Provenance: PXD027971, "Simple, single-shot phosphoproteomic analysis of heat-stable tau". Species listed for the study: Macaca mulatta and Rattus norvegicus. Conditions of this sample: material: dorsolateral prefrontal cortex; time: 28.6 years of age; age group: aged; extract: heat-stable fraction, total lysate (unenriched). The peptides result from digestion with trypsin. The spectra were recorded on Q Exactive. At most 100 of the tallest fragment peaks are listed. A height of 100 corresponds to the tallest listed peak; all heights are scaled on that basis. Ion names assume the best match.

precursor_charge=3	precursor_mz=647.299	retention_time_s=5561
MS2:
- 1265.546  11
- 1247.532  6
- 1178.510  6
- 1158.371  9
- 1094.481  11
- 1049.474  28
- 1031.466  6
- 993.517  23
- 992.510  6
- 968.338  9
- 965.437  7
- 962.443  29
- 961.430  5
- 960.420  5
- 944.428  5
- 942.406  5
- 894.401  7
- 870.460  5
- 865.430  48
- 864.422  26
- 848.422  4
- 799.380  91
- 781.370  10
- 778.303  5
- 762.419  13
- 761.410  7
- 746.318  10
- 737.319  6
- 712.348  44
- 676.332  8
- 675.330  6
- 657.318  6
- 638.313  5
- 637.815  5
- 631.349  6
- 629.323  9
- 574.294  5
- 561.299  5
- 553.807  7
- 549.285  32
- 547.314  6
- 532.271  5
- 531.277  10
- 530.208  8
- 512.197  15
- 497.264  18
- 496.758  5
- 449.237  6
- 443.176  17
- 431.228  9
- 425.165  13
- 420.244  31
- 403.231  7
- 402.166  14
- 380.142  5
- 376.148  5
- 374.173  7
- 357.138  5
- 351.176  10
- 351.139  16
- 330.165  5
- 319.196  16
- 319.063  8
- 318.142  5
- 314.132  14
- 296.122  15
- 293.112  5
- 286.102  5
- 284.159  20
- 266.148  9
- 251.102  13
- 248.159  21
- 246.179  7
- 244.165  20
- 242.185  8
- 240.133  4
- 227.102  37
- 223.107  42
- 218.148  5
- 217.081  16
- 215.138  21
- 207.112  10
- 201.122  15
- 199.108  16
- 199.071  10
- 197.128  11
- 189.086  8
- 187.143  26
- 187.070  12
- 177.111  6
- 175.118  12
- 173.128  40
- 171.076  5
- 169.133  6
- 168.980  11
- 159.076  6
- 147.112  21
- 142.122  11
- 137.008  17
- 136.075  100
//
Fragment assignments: immonium Y = 136.075, y1 = 147.112, internal TS-H2O = 171.076, a2 = 187.143, internal TS = 189.086, b2-H2O = 197.128, internal ES-H2O = 199.071, internal PE-CO = 199.108, b2 = 215.138, internal ES = 217.081, internal SY-CO = 223.107, internal PE = 227.102, y2 = 248.159, internal SY = 251.102, b3-H2O = 284.159, internal YE = 293.112, internal PES-H2O = 296.122, internal PES = 314.132, y3 = 319.196, internal ESY = 380.142, y4 = 420.244, b4-H2O = 431.228, internal PESE = 443.176, b4 = 449.237, internal PESES = 530.208, y5-H2O = 531.277, y5 = 549.285, b6-H2O = 657.318, b6 = 675.330, y6 = 712.348, y13-H2O^2 = 737.319, y13^2 = 746.318, y7-H2O = 781.370, y7 = 799.380, y8-H2O = 944.428, b9-H2O = 960.420, b9-H2O iso1 = 961.430, y8 = 962.443, y9-H2O = 1031.466, y9 = 1049.474, y10 = 1178.510, y11-H2O = 1247.532, y11 = 1265.546
Best match: ITSFPESESYSYETATK
Estimated confidence: 0.99
Mods: none | Formula: C86H126N18O33 | Intensity explained: 58% | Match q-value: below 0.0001